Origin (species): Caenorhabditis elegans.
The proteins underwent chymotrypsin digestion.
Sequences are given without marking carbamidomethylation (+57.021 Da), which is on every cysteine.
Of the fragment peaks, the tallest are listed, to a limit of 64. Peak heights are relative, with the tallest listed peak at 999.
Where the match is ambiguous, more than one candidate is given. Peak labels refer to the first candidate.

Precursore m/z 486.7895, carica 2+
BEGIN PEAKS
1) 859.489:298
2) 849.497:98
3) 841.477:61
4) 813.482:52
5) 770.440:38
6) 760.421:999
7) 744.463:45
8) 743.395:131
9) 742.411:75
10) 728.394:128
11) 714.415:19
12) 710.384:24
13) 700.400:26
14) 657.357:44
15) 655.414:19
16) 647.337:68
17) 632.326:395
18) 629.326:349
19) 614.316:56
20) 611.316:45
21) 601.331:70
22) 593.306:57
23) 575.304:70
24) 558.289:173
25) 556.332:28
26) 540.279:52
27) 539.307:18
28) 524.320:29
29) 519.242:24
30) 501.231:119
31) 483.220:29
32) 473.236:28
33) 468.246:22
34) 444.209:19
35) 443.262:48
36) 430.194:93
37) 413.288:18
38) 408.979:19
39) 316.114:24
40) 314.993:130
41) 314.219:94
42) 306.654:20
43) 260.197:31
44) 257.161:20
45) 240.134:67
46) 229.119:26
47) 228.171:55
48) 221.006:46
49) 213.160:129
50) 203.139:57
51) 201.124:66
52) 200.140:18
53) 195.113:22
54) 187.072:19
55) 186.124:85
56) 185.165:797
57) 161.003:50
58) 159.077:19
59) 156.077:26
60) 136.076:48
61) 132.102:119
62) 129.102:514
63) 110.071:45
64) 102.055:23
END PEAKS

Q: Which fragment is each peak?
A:
| m/z | ion |
|---|---|
| 102.055 | immonium E |
| 132.102 | y1 |
| 159.077 | int. DA-CO |
| 185.165 | a2 |
| 186.124 | int. KG |
| 187.072 | int. DA |
| 203.139 | y2 |
| 213.160 | b2 |
| 228.171 | int. VK |
| 314.219 | int. KGK |
| 316.114 | int. EDA |
| 413.288 | int. VKGK |
| 430.194 | int. GKED |
| 443.262 | int. KGKE |
| 444.209 | int. KEDA |
| 575.304 | y5 |
| 614.316 | y6-H2O |
| 632.326 | y6 |
| 655.414 | b6 |
| 742.411 | y7-H2O |
| 743.395 | y7-NH3 |
| 760.421 | y7 |
| 770.440 | b7 |
| 813.482 | a8 |
| 841.477 | b8 |
| 859.489 | y8 |

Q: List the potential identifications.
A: IVKGKEDAL (99%)

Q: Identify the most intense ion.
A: For m/z 760.421, the assignment is y7: the last 7 residues (KGKEDAL), charge 1+.